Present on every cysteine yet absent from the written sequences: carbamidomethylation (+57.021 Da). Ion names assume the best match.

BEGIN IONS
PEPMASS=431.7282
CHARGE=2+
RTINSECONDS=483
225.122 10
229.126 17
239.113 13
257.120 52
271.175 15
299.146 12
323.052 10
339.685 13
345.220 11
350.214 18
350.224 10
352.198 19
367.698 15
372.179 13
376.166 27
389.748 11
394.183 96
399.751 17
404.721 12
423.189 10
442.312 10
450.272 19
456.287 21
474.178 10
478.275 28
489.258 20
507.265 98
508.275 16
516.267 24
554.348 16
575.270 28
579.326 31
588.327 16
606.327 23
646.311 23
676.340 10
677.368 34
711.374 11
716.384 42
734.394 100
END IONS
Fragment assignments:
  394.183 y3
  507.265 y4
  677.368 y6
  734.394 y7
  367.698 y7++
  257.120 b4
  606.327 b7
  376.166 y3-H2O
  489.258 y4-H2O
  716.384 y7-H2O
  239.113 b4-H2O
  588.327 b7-H2O
  229.126 a4
  350.214 VIH internal
  352.198 IHT internal
Peptide: GAGAVIHTH
Posterior probability: 99%
Formula: C37H59N13O11; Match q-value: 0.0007; Protein: Methylthioribulose-1-phosphate dehydratase (APIP, Q96GX9); Protein positions: 109-117; Measured neutral mass: 861.442 Da; Specificity: one end was not made by the enzyme; Order taken from the database: G1-A2, T8-H9

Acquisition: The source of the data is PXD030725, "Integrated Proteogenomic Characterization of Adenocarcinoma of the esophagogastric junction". Species sampled: Homo sapiens. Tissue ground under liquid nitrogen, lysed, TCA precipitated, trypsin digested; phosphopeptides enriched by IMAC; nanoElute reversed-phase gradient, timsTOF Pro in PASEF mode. Protein digestion was performed with trypsin.